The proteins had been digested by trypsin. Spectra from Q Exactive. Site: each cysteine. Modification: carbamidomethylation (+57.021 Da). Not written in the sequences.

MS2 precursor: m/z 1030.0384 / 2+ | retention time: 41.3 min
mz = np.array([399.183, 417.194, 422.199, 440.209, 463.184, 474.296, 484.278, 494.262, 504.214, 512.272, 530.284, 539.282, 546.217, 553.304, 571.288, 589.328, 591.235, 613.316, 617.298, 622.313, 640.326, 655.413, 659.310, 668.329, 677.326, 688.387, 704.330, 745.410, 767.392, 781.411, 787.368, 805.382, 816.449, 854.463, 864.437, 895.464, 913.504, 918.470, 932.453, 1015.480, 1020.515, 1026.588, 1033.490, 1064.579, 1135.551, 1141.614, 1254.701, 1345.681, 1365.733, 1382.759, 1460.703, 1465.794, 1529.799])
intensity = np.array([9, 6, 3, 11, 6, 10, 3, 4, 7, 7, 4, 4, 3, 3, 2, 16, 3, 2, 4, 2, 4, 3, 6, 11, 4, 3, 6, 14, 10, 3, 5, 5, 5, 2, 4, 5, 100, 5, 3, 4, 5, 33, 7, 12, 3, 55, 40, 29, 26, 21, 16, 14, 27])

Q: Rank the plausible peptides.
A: TIDSLM[+15.9949]QLDLPAGVDVEVK (99%)

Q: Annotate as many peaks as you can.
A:
474.296 → y4
589.328 → y5
688.387 → y6
745.410 → y7
816.449 → y8
913.504 → y9
1026.588 → y10
1141.614 → y11
1254.701 → y12
1382.759 → y13
1529.799 → y14
417.194 → b4
530.284 → b5
677.326 → b6
805.382 → b7
918.470 → b8
1033.490 → b9
1365.733 → y13-NH3
1465.794 → y14-CH4SO
399.183 → b4-H2O
512.272 → b5-H2O
659.310 → b6-H2O
787.368 → b7-H2O
854.463 → b8-CH4SO
1015.480 → b9-H2O
504.214 → internal M[+15.9949]QLD
539.282 → internal PAGVDV

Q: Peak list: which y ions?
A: y4, y5, y6, y7, y8, y9, y10, y11, y12, y13 and y14.

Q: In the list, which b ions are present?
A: b4, b5, b6, b7, b8 and b9.